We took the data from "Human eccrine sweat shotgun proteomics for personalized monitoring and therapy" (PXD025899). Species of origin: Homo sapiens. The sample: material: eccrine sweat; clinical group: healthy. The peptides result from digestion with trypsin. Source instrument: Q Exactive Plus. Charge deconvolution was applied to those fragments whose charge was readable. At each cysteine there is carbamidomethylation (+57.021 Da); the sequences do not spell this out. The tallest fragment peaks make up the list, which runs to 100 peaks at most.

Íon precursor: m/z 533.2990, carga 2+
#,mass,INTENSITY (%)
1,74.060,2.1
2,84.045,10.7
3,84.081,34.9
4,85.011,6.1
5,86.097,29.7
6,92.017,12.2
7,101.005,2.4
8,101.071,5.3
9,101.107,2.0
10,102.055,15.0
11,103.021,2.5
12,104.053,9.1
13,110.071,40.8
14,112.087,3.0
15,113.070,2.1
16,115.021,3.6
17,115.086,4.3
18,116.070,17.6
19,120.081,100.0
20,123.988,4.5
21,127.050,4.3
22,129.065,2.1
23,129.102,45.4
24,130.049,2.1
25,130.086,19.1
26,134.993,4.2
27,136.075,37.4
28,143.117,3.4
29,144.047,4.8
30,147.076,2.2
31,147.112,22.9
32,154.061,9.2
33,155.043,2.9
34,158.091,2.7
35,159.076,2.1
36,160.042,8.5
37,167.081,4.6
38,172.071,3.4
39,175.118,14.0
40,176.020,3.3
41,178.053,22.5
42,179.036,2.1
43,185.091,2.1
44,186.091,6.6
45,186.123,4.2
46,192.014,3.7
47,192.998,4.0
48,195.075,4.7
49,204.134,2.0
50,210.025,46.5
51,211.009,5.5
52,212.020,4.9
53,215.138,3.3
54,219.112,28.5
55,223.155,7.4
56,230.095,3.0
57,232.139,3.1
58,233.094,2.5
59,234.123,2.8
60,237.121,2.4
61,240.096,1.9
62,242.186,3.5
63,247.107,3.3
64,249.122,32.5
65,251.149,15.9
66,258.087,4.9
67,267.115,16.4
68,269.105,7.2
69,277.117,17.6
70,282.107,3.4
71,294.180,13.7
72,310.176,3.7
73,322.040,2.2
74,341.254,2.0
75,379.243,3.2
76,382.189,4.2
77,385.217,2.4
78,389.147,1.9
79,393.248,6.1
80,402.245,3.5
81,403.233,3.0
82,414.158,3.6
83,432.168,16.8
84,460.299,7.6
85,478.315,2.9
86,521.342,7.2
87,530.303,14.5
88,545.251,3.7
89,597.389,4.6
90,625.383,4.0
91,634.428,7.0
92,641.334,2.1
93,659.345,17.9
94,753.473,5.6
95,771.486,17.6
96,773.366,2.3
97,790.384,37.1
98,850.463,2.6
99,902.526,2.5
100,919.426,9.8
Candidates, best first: {"YMHLKVFK": "secure, 99%"}
Elemental formula: C52H80N12O10S
Monoisotopic mass: 1064.5841 Da
Precursor mass error: -0.6 ppm
Intensity explained: 45%
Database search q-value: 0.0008
Matched peaks: 147.112 is y1 +K, 294.180 is y2 +F, 393.248 is y3 +V, 521.342 is y4 +K, 634.428 is y5 +L, 771.486 is y6 +H, 902.526 is y7 +M, 432.168 is b3 +YMH, 545.251 is b4 +L, 129.102 is y1-18, 130.086 is y1-17, 414.158 is b3-18, 267.115 is a2, 341.254 is internal LKV, 379.243 is internal HLK, 382.189 is internal MHL, 478.315 is internal HLKV, 84.081 is immonium K-17, 86.097 is immonium L/I, 101.107 is immonium K, 104.053 is immonium M, 110.071 is immonium H, 120.081 is immonium F, 136.075 is immonium Y